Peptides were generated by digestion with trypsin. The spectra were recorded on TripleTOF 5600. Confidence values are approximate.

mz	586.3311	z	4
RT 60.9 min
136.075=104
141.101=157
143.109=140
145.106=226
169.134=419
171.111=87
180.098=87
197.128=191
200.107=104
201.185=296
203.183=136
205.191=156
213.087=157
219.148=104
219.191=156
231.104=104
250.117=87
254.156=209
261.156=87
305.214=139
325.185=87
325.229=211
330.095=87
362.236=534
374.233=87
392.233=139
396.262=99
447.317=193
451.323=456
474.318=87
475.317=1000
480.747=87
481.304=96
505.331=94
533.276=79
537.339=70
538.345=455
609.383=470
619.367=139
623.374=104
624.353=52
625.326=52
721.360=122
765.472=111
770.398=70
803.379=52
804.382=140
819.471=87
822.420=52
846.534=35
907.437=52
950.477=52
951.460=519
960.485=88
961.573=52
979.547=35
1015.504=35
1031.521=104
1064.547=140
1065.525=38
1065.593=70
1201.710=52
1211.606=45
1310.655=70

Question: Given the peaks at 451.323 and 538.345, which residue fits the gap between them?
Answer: The peaks are 87.022 apart, matching serine (S) with residue mass 87.032.

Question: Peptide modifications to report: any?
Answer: Modified: yes (an iTRAQ 8-plex tag on the N-terminus, methylthio (MMTS) blocking on C4 and an iTRAQ 8-plex tag on K17).

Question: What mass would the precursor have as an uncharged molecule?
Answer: 2341.295 Da, obtained as 4 × (m/z − 1.00728).

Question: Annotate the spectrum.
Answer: y1 +K[+304.2054] at 451.323; y2 +S at 538.345; y3 +A at 609.383; y5 +GV at 765.472; y7++ +PV at 481.304; b1 +[+304.2054]-G at 362.236; b2 +L at 475.317; b4 +PC[+45.9877] at 721.360; b5 +T at 822.420; b6 +E at 951.460; b7 +L at 1064.547; b8 +F at 1211.606; b9 +V at 1310.655; y5-H2O++ at 374.233; y6-H2O at 846.534; a2 at 447.317; int PV-CO at 169.134; int VA at 171.111; int PV at 197.128; int APVG at 325.185; whole tag at 305.214

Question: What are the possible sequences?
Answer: [+304.2054]-GLPC[+45.9877]TELFVAPVGVASK[+304.2054]
Probability: 99%
Also possible: none close

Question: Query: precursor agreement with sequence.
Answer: Theoretical m/z = 586.3323, thus error = -2.0 ppm.